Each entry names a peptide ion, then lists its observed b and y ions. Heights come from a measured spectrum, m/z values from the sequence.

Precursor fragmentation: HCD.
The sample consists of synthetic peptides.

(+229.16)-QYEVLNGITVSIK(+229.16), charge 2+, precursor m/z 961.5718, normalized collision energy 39
358.229 66 b1
376.276 88 y1
489.360 29 y2
521.292 31 b2
576.392 61 y3
650.335 100 b3
675.460 15 y4
749.403 61 b4
776.508 33 y5
862.487 36 b5
889.592 4 y6
946.613 18 y7
976.530 19 b6
1033.552 24 b7
1060.656 14 y8
1146.636 12 b8
1173.740 11 y9
1247.683 6 b9
1272.809 3 y10
1346.752 3 b10
1564.915 3 y12

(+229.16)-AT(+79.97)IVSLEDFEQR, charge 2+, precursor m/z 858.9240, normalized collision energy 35
175.119 34 y1
301.207 54 b1
303.178 66 y2
432.220 6 y3
482.221 18 b2
579.289 100 y4
595.305 6 b3
694.315 18 y5
823.358 7 y6
936.442 9 y7
1023.474 32 y8
1122.543 32 y9
1138.559 9 b8
1235.627 40 y10

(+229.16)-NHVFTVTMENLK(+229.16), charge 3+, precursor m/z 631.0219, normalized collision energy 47
241.140 25 b2(2+)
290.674 26 b3(2+)
344.213 27 b1
364.208 8 b4(2+)
376.276 39 y1
414.732 5 b5(2+)
481.272 100 b2
489.360 12 y2
580.340 25 b3
603.403 10 y3
727.409 7 b4
732.445 6 y4
828.457 2 b5
863.486 2 y5
964.534 1 y6

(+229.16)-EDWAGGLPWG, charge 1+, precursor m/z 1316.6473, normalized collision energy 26
359.171 3 y3
474.240 10 b2
660.319 6 b3
731.356 13 b4
788.378 5 b5
843.415 1 y8
845.399 24 b6
958.483 100 b7
1055.536 4 b8
1241.615 9 b9

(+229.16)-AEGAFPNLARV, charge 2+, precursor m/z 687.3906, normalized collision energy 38
301.207 28 b1
430.250 25 b2
458.309 7 y4
487.271 13 b3
558.308 64 b4
669.404 28 y6
705.377 100 b5
802.430 2 b6
816.473 8 y7
887.510 5 y8
916.473 11 b7
944.531 26 y9
1073.574 15 y10

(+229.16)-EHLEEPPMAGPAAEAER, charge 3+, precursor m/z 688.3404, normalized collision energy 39
175.119 22 y1
248.639 14 b2(2+)
304.162 3 y2
305.182 16 b3(2+)
359.213 27 b1
369.703 46 b4(2+)
372.188 10 y7(2+)
375.199 17 y3
400.698 2 y8(2+)
434.224 25 b5(2+)
482.750 83 b6(2+)
496.272 100 b2
504.241 7 y4
531.277 7 b7(2+)
550.264 12 y11(2+)
575.278 13 y5
598.790 31 y12(2+)
609.356 35 b3
646.315 12 y6
738.398 35 b4
743.368 25 y7
800.390 39 y8
867.441 34 b5
871.427 38 y9
964.494 2 b6
1002.467 16 y10
1099.520 33 y11
1196.573 7 y12

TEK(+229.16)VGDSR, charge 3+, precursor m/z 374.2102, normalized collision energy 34
175.119 17 y1
231.098 13 b2
262.151 100 y2
294.681 3 b3(2+)
377.178 4 y3
434.199 27 y4
445.766 17 y6(2+)
510.288 4 y7(2+)
533.268 12 y5
588.355 14 b3

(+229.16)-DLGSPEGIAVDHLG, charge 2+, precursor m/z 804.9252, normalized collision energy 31
189.123 2 y2
326.182 38 y3
345.197 12 b1
441.209 24 y4
458.281 9 b2
515.303 7 b3
540.278 8 y5
602.335 29 b4
611.315 11 y6
710.867 100 b12(2+)
724.399 1 y7
767.409 47 b13(2+)
781.420 4 y8
828.430 17 b6
885.452 29 b7
998.536 25 b8
1007.516 5 y10
1069.573 27 b9
1151.569 2 y12
1168.641 22 b10
1264.653 2 y13
1283.668 60 b11

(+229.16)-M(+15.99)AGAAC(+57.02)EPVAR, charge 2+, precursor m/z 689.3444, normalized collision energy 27
175.119 33 y1
377.206 40 b1
442.277 100 y4
448.243 19 b2
571.320 6 y5
576.301 10 b4
647.338 12 b5
731.350 5 y6
802.388 8 y7
807.369 6 b6
873.425 10 y8
930.446 16 y9
936.412 61 b7
1001.483 27 y10
1132.533 9 b9
1203.570 12 b10

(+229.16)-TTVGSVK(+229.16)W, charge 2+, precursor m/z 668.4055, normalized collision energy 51
331.218 92 b1
432.266 100 b2
531.334 34 b3
562.355 39 y2
588.355 66 b4
661.423 5 y3
675.387 51 b5
748.456 5 y4
774.456 3 b6
805.477 8 y5